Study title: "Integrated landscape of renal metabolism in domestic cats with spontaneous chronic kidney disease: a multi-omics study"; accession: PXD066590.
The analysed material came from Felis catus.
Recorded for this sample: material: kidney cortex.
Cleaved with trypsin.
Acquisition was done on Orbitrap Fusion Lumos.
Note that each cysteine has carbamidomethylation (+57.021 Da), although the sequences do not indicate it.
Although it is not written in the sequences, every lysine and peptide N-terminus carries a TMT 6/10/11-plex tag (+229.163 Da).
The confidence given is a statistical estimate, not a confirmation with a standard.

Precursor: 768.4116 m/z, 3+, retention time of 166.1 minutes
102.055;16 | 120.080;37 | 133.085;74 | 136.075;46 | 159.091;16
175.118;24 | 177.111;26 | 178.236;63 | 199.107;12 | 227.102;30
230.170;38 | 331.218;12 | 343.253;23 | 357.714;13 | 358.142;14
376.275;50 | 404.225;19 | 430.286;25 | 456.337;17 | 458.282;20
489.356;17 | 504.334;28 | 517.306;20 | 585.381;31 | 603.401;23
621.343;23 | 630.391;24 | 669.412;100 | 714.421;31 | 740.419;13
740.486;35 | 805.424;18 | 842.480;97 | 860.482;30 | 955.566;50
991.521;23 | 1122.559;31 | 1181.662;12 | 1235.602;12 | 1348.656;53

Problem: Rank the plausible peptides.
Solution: LLEEQLPEMMTELLASAR, secure, 99%

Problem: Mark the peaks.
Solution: 842.480: b5+; 1348.656: y12+; 955.566: b6+; 230.170: cleaved tag; 1122.559: y10+; 585.381: b3+; 714.421: b4+; 860.482: y8+; 630.391: y6+; 175.118: y1+; 343.253: b1+; 991.521: y9+; 517.306: y5+; 404.225: y4+; 456.337: b2+; 102.055: immonium E; 358.142: internal PEM; 1181.662: b8+